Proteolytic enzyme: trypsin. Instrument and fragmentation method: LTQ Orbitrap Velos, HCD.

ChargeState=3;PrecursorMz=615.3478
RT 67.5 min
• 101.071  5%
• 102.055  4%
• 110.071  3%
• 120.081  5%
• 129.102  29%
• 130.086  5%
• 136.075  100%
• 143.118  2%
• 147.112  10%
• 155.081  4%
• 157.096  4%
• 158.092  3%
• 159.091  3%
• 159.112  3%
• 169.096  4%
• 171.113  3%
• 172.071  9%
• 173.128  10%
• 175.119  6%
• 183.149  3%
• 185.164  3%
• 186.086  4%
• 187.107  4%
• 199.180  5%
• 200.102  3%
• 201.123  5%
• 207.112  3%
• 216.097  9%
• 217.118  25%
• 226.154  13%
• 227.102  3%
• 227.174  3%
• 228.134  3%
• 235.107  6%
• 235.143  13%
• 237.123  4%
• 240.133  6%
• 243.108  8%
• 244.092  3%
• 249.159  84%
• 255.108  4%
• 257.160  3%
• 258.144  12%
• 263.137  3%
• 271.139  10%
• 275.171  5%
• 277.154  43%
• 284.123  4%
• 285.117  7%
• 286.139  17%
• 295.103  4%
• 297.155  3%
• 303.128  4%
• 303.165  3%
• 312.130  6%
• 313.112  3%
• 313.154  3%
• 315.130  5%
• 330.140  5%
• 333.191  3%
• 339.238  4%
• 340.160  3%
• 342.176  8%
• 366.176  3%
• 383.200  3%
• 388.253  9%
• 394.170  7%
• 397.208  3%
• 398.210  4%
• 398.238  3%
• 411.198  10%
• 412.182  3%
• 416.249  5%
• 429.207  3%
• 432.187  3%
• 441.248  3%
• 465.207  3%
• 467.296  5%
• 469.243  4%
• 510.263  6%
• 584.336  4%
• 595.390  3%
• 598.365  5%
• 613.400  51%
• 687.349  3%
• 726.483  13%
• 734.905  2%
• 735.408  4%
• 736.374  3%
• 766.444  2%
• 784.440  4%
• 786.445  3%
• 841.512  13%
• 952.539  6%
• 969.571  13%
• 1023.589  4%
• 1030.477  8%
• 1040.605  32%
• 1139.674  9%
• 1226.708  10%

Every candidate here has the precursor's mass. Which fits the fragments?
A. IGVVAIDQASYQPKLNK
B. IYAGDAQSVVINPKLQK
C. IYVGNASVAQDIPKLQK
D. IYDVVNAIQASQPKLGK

Answer: C
Matches (b and y ions) = 2 for A, 6 for B, 13 for C and 4 for D.

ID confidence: 99%
Ions assigned: 147.112 is y1+, 275.171 is y2+, 388.253 is y3+, 613.400 is y5+, 726.483 is y6+, 841.512 is y7+, 969.571 is y8+, 1040.605 is y9+, 1139.674 is y10+, 1226.708 is y11+, 734.905 is y14++, 784.440 is y15++, 277.154 is b2+, 129.102 is y1-H2O+, 130.086 is y1-NH3+, 257.160 is y2-H2O+, 258.144 is y2-NH3+, 952.539 is y8-NH3+, 687.349 is b7-H2O+, 249.159 is a2+, 143.118 is internal-VA-CO, 157.096 is internal-VG, 158.092 is internal-NA-CO, 159.112 is internal-SV-CO, 169.096 is internal-SV-H2O, 171.113 is internal-VA, 172.071 is internal-GN, 186.086 is internal-NA, 187.107 is internal-SV, 200.102 is internal-AQ, 216.097 is internal-QD-CO, 226.154 is internal-PK, 235.143 is internal-YV-CO, 243.108 is internal-GNA, 244.092 is internal-QD, 263.137 is internal-YV, 271.139 is internal-VGN, 315.130 is internal-AQD, 330.140 is internal-GNAS, 339.238 is internal-IPK, 342.176 is internal-VGNA, 467.296 is internal-PKLQ, 101.071 is Imm-Q, 136.075 is Imm-Y, 735.408 is y14++ 13C